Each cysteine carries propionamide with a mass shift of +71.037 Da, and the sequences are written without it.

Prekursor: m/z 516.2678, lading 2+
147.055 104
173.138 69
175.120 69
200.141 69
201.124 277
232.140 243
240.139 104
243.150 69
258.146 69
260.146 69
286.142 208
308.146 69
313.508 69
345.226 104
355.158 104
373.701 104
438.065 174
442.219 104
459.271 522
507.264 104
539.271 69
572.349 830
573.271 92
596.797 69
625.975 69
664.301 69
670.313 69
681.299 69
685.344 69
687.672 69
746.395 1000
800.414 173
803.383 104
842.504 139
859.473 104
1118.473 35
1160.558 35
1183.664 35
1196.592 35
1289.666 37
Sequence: GDLCINIGR - 0.99
Explained intensity: 59%
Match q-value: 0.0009
Protein match: Nucleoside diphosphate kinase B (LOC127374644, A0A8C4HBL2)
Position in protein: 103-111
Observed mass: 1030.521 Da
Order not shown by the fragments: G1-D2
Explained peaks: 175.120 is y1 | 232.140 is y2 | 345.226 is y3 | 459.271 is y4 | 572.349 is y5 | 746.395 is y6 | 373.701 is y6++ | 859.473 is y7 | 286.142 is b3 | 573.271 is b5 | 258.146 is a3 | 507.264 is precursor-H2O++

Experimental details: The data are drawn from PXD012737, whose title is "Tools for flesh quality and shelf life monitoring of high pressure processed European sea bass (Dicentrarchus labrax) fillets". Sample source (organism): Dicentrarchus labrax. Sample details: run type: pooled QC. Proteolysis was carried out with trypsin. The instrument in this experiment was TripleTOF 5600.